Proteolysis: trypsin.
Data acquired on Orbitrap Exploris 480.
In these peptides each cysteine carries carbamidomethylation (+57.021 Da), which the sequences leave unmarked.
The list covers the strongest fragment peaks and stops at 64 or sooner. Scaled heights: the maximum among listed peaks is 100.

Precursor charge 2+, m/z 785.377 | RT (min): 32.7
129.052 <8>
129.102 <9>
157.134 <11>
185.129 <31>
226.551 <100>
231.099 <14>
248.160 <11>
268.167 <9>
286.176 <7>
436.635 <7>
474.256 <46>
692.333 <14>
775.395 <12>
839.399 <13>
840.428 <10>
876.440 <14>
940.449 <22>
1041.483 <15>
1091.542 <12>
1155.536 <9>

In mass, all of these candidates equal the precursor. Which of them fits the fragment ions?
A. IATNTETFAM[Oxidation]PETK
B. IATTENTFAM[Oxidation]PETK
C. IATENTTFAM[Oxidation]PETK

Pick C, IATENTTFAM[Oxidation]PETK. b and y ion matches: 7 for A, 7 for B and 9 for C.

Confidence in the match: 99%
Ions assigned: 129.10 = y1-H2O, 157.13 = a2, 185.13 = b2, 231.10 = internal TE, 248.16 = y2, 268.17 = b3-H2O, 286.18 = b3, 474.26 = y4, 692.33 = y6, 775.40 = y7-CH4SO, 839.40 = y7, 940.45 = y8, 1041.48 = y9, 1091.54 = y10-CH4SO, 1155.54 = y10